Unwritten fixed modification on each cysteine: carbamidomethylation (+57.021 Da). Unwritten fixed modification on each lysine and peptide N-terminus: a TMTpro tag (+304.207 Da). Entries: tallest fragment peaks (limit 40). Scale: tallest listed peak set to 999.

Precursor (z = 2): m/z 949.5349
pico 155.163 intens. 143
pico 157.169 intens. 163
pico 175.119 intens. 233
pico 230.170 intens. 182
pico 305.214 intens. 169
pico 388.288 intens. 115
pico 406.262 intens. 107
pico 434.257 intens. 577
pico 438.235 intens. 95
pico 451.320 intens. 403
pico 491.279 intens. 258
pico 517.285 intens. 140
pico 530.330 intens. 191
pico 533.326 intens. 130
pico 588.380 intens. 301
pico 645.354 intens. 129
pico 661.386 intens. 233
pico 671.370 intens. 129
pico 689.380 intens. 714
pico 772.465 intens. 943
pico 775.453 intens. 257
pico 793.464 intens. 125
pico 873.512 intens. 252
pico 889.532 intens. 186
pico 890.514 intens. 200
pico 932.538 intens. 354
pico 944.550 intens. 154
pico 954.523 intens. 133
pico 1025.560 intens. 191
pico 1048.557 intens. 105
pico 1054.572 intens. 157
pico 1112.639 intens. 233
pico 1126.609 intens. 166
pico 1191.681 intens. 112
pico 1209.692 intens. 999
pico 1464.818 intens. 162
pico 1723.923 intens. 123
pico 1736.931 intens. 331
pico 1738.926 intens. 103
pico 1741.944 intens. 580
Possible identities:
1. EGPTPPAATPSHK [99%]
Modifications: only the fixed ones
Formula: C72[13C]14H138N18[15N]4O25
Calculated monoisotopic mass: 1897.0555 Da
Cleavages seen: 9 of 12
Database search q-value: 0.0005
From protein: Nascent polypeptide-associated complex subunit alpha, muscle-specific form (NACA, E9PAV3)
Location: 1367-1379
Precursor neutral mass: 1897.055 Da
Order not shown by the fragments: P3-T4, P6-A7, P10-S11
Fragment ions: [(1209.692, "y9"), (772.465, "y4"), (689.380, "b4"), (434.257, "b1"), (451.320, "y1"), (588.380, "y2"), (491.279, "b2"), (873.512, "y5"), (661.386, "a4"), (1112.639, "y8"), (1025.560, "b8"), (305.214, "whole tag"), (1126.609, "b9"), (1464.818, "y12"), (944.550, "y6"), (954.523, "b7"), (671.370, "b4-H2O"), (1191.681, "y9-H2O"), (406.262, "a1"), (438.235, "int. PPAAT")]

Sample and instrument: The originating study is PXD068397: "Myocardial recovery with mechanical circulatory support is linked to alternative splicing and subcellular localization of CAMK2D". The sample is from Homo sapiens. The digestion used trypsin. Instrument used: Q Exactive HF-X. Fragment peaks have been charge-reduced to 1+ wherever their charge could be determined.